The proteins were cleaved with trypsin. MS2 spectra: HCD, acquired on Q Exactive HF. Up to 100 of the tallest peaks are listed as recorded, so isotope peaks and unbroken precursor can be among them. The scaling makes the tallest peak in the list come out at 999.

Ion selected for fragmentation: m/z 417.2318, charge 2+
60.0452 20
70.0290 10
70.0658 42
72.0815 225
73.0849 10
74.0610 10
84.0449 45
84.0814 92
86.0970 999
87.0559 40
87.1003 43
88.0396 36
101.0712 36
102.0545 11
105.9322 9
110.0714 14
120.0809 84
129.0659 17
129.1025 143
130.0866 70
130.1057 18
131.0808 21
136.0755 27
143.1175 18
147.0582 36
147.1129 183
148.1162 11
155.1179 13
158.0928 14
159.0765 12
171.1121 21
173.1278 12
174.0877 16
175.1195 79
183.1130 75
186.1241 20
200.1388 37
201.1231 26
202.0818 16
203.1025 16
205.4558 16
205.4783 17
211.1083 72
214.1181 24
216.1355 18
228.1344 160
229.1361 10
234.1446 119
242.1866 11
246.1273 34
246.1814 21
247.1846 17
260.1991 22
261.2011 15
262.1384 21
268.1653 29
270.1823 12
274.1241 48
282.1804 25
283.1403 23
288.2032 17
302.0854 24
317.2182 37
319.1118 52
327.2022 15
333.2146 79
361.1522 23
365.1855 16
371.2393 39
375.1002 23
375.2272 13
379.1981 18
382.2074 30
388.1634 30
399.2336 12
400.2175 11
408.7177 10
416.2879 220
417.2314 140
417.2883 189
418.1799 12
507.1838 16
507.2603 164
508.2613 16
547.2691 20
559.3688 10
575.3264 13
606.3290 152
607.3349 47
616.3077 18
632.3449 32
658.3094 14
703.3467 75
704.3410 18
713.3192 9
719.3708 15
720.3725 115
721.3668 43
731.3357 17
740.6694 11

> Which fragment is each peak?
147.1129 y1 +K, 234.1446 y2 +S, 333.2146 y3 +V, 507.2603 y4 +C(pam), 606.3290 y5 +V, 720.3725 y6 +N, 228.1344 b2 +LN, 327.2022 b3 +V, 129.1025 y1-H2O, 130.0866 y1-NH3, 216.1355 y2-H2O, 703.3467 y6-NH3, 211.1083 b2-NH3, 200.1388 a2, 408.7177 precursor-NH3++, 417.2314 precursor++, 186.1241 int(NV-CO), 214.1181 int(NV), 246.1273 int(VC(pam)-CO), 274.1241 int(VC(pam)), 361.1522 int(C(pam)VS), 388.1634 int(NVC(pam)), 60.0452 S immonium, 72.0815 V immonium, 84.0814 K-NH3 immonium, 86.0970 L/I immonium, 87.0559 N immonium, 73.0849 V immonium 13C, 87.1003 L/I immonium 13C, 130.1057 y1-H2O 13C, 148.1162 y1 13C, 229.1361 b2 13C, 508.2613 y4 13C, 607.3349 y5 13C

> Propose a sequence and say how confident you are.
LNVC(pam)VSK
Estimated confidence: highly likely, 90%